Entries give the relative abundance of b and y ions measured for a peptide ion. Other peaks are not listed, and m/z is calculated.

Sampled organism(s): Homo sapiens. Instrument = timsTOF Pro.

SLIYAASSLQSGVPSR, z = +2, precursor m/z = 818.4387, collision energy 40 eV
201.123 100 b2+
314.207 63 b3+
359.204 92 y3+
458.272 58 y4+
477.271 51 b4+
515.294 37 y5+
548.308 39 b5+
602.326 49 y6+
619.345 38 b6+
706.377 34 b7+
730.384 56 y7+
843.468 26 y8+
930.500 53 y9+
1017.532 21 y10+
1034.552 57 b10+
1088.569 13 y11+
1159.607 42 y12+
1322.670 24 y13+

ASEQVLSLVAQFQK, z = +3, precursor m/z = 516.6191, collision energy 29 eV
416.178 48 b4+
550.298 48 y4+
621.336 80 y5+
720.404 19 y6+
828.446 100 b8+
833.488 38 y7+
920.520 48 y8+

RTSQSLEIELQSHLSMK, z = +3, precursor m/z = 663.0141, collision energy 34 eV
278.153 13 y2+
280.643 30 b5++
345.188 13 b3+
351.684 12 y6++
365.185 20 y3+
401.706 10 b7++
458.248 14 b8++
472.255 18 y8++
473.247 14 b4+
478.269 10 y4+
522.770 17 b9++
536.776 10 y9++
560.279 40 b5+
579.312 13 b10++
593.318 23 y10++
615.328 17 y5+
643.341 11 b11++
673.363 69 b6+
702.360 18 y6+
755.386 13 b13++
802.405 100 b7+
811.928 11 b14++
830.419 42 y7+
855.444 17 b15++
915.489 30 b8+
943.503 32 y8+
1044.532 20 b9+
1072.546 7 y9+
1157.616 8 b10+
1185.630 7 y10+
1314.672 8 y11+
1372.707 13 b12+
1514.788 5 y13+

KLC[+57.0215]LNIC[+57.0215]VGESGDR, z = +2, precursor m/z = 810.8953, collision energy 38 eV
402.217 48 b3+
434.199 100 y4+
515.301 51 b4+
563.242 29 y5+
620.263 90 y6+
629.344 48 b5+
719.332 61 y7+
742.428 73 b6+
879.362 34 y8+
992.447 7 y9+
1001.527 43 b8+
1106.490 88 y10+
1187.591 38 b10+
1219.574 46 y11+
1379.604 34 y12+
1446.672 34 b13+
1492.688 18 y13+

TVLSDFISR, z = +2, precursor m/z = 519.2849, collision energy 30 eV
262.151 73 y2+
522.303 76 y4+
637.330 66 y5+
724.362 68 y6+
837.446 100 y7+
936.515 36 y8+

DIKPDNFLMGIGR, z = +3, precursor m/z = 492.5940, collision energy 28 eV
402.246 42 y4+
533.286 79 y5+
537.768 100 b9++
646.370 15 y6+
683.336 60 b6+
830.404 68 b7+
907.482 24 y8+

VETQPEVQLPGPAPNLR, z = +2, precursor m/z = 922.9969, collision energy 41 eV
458.225 14 b4+
499.299 58 y4+
555.277 16 b5+
667.389 70 y6+
684.320 48 b6+
724.410 55 y7+
783.388 36 b7+
821.463 55 y8+
911.447 6 b8+
934.547 39 y9+
1024.531 40 b9+
1062.605 42 y10+
1387.769 100 y13+